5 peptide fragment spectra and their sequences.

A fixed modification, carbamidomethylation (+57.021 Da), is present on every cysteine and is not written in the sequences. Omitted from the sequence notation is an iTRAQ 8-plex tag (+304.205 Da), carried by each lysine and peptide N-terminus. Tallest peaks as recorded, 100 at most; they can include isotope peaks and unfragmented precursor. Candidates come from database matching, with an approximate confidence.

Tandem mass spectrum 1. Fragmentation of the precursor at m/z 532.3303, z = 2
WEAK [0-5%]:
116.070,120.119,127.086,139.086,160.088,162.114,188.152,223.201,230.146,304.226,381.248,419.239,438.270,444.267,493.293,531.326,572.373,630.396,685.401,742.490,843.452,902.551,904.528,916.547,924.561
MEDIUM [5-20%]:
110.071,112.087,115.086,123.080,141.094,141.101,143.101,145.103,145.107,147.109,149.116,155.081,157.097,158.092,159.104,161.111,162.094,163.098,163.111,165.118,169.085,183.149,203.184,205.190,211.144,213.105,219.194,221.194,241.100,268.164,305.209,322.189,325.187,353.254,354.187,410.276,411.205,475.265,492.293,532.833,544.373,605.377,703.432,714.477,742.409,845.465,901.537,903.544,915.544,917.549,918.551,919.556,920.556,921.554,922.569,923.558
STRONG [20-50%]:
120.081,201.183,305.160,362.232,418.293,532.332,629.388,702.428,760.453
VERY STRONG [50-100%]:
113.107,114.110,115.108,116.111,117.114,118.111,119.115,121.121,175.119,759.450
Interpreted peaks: [(175.119, "y1"), (322.189, "y2"), (492.293, "y4"), (605.377, "y5"), (702.428, "y6"), (362.232, "b1"), (572.373, "b3"), (629.388, "b4"), (742.490, "b5"), (158.092, "y1-17"), (305.160, "y2-17"), (475.265, "y4-17"), (685.401, "y6-17"), (544.373, "a3"), (714.477, "a5"), (532.332, "p^2"), (268.164, "internal-PLG"), (381.248, "internal-PLGL"), (112.087, "imm R-17"), (113.107, "reporter"), (114.110, "reporter"), (115.108, "reporter"), (116.111, "reporter"), (117.114, "reporter"), (118.111, "reporter"), (119.115, "reporter"), (120.119, "reporter"), (121.121, "reporter"), (493.293, "y4+i"), (532.833, "p^2+i"), (630.396, "b4+i"), (703.432, "y6+i")]
Interpretation: GPLGLFR, probability 99%
Modified residues: only the fixed ones
Intensity explained: 56%

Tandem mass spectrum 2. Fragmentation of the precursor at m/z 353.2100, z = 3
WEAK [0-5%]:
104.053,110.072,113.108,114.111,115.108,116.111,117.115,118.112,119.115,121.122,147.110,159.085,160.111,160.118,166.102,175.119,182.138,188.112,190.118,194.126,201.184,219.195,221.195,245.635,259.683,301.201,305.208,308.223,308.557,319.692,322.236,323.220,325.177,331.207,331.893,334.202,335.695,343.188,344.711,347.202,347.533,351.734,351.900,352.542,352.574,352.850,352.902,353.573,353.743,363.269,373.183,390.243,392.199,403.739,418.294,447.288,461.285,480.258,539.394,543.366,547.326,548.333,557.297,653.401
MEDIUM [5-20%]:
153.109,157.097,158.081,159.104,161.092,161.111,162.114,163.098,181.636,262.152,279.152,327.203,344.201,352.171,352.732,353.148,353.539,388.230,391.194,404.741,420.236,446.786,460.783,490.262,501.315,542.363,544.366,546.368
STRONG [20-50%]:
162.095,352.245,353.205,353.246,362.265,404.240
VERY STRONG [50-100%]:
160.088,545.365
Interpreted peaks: [(175.119, "y1"), (331.207, "y3"), (388.230, "y4"), (501.315, "y5"), (319.692, "y6^2"), (420.236, "b1"), (557.297, "b2"), (279.152, "b2^2"), (335.695, "b3^2"), (347.202, "p-18^3"), (353.205, "p^3"), (110.072, "imm H"), (113.108, "reporter"), (114.111, "reporter"), (115.108, "reporter"), (116.111, "reporter"), (117.115, "reporter"), (118.112, "reporter"), (119.115, "reporter"), (121.122, "reporter"), (347.533, "p-18^3+i"), (353.539, "p^3+i")]
Interpretation: DHLGVGR, probability 90%
Modified residues: only the fixed ones
Intensity explained: 14%

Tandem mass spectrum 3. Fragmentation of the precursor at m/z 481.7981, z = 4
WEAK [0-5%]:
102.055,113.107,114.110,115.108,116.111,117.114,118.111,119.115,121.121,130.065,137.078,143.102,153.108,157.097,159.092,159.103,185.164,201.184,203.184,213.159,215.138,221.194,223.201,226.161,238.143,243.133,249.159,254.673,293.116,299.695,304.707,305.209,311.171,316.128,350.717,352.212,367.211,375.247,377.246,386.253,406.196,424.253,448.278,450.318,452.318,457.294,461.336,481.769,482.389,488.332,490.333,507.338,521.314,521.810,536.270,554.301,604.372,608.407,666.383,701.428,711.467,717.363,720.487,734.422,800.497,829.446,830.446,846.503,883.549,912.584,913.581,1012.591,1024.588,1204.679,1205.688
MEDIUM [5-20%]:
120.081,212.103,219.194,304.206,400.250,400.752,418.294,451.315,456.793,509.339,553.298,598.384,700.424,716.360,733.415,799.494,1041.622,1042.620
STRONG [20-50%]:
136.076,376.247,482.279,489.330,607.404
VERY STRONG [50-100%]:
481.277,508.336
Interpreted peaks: [(451.315, "y1"), (226.161, "y1^2"), (508.336, "y2"), (254.673, "y2^2"), (607.404, "y3"), (304.206, "y3^2"), (720.487, "y4"), (883.549, "y5"), (1012.591, "y6"), (376.247, "b1"), (489.330, "b2"), (700.424, "b4"), (799.494, "b5"), (912.584, "b6"), (1041.622, "b7"), (1204.679, "b8"), (1024.588, "b7-17"), (461.336, "a2"), (157.097, "internal-VG"), (185.164, "internal-VL-28"), (212.103, "internal-PN"), (213.159, "internal-VL"), (215.138, "internal-LE-28"), (243.133, "internal-LE"), (311.171, "internal-PNV"), (406.196, "internal-LEY"), (424.253, "internal-LPNV"), (553.298, "internal-PNVLE"), (716.360, "internal-PNVLEY"), (102.055, "imm E"), (136.076, "imm Y"), (305.209, "whole tag"), (113.107, "reporter"), (114.110, "reporter"), (115.108, "reporter"), (116.111, "reporter"), (117.114, "reporter"), (118.111, "reporter"), (119.115, "reporter"), (121.121, "reporter"), (137.078, "imm Y+i"), (304.707, "y3^2+i"), (452.318, "y1+i"), (490.333, "b2+i"), (509.339, "y2+i"), (554.301, "internal-PNVLE+i"), (608.407, "y3+i"), (701.428, "b4+i"), (717.363, "internal-PNVLEY+i"), (800.497, "b5+i"), (913.581, "b6+i"), (1042.620, "b7+i"), (1205.688, "b8+i")]
Interpretation: ALPNVLEYIVGK, probability 99%
Modified residues: only the fixed ones
Intensity explained: 55%

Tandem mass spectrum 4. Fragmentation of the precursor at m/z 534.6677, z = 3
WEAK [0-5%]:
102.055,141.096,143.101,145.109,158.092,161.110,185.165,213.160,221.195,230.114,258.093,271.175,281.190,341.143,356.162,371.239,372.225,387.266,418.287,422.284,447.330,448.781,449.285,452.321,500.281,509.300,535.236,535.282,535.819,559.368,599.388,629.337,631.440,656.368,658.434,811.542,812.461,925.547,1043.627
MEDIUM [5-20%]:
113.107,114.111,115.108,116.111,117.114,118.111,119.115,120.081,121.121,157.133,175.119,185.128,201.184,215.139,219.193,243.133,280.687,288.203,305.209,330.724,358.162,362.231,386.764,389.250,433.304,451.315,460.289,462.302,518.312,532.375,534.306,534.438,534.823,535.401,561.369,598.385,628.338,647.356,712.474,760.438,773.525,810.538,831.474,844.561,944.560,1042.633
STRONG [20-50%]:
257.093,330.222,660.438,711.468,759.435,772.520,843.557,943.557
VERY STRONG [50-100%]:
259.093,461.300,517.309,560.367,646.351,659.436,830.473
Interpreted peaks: [(175.119, "y1"), (288.203, "y2"), (389.250, "y3"), (460.289, "y4"), (517.309, "y5"), (646.351, "y6"), (759.435, "y7"), (830.473, "y8"), (943.557, "y9"), (1042.633, "y10"), (362.231, "b1"), (461.300, "b2"), (560.367, "b3"), (659.436, "b4"), (772.520, "b5"), (843.557, "b6"), (158.092, "y1-17"), (271.175, "y2-17"), (371.239, "y3-18"), (372.225, "y3-17"), (500.281, "y5-17"), (628.338, "y6-18"), (812.461, "y8-18"), (925.547, "y9-18"), (433.304, "a2"), (532.375, "a3"), (631.440, "a4"), (157.133, "internal-LA-28"), (185.128, "internal-LA"), (185.165, "internal-VL-28"), (213.160, "internal-VL"), (215.139, "internal-TL"), (230.114, "internal-GAT"), (243.133, "internal-LE"), (102.055, "imm E"), (113.107, "reporter"), (114.111, "reporter"), (115.108, "reporter"), (116.111, "reporter"), (117.114, "reporter"), (118.111, "reporter"), (119.115, "reporter"), (121.121, "reporter"), (462.302, "b2+i"), (518.312, "y5+i"), (561.369, "b3+i"), (629.337, "y6-18+i"), (647.356, "y6+i"), (660.438, "b4+i"), (760.438, "y7+i"), (773.525, "b5+i"), (831.474, "y8+i"), (844.561, "b6+i"), (944.560, "y9+i")]
Interpretation: GVVVLALEGATLR, probability 99%
Modified residues: only the fixed ones
Intensity explained: 70%

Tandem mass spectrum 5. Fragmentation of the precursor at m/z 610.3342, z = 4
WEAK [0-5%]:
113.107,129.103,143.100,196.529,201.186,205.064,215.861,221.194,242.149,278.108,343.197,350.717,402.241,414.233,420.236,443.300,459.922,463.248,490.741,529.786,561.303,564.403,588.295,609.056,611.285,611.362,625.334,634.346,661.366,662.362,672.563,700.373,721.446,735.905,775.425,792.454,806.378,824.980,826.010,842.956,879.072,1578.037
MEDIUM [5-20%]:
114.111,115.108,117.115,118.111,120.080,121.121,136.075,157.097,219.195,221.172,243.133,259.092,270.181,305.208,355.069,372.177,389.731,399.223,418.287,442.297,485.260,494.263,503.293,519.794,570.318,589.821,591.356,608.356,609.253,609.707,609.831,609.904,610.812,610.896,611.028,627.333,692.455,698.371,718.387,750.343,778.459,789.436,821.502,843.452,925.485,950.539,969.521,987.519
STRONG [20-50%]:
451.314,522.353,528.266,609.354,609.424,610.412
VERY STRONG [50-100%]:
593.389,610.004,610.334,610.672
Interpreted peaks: [(402.241, "y4"), (503.293, "y5"), (661.366, "y7"), (718.387, "y8"), (789.436, "y9"), (987.519, "y11"), (494.263, "y11^2"), (529.786, "y12^2"), (608.356, "b3"), (721.446, "b4"), (778.459, "b5"), (925.485, "b6"), (700.373, "y8-18"), (969.521, "y11-18"), (485.260, "y11-18^2"), (610.334, "p^4"), (113.107, "reporter"), (114.111, "reporter"), (115.108, "reporter"), (117.115, "reporter"), (118.111, "reporter"), (121.121, "reporter")]
Interpretation: TTTIGM[Oxidation]LTGALAPTAGSATVAGR, probability 99%
Modified residues: oxidation on M6
Intensity explained: 23%

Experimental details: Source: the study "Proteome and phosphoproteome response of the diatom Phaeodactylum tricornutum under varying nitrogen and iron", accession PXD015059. The sample was taken from Phaeodactylum tricornutum. The peptides result from digestion with trypsin. MS instrument: LTQ Orbitrap Velos.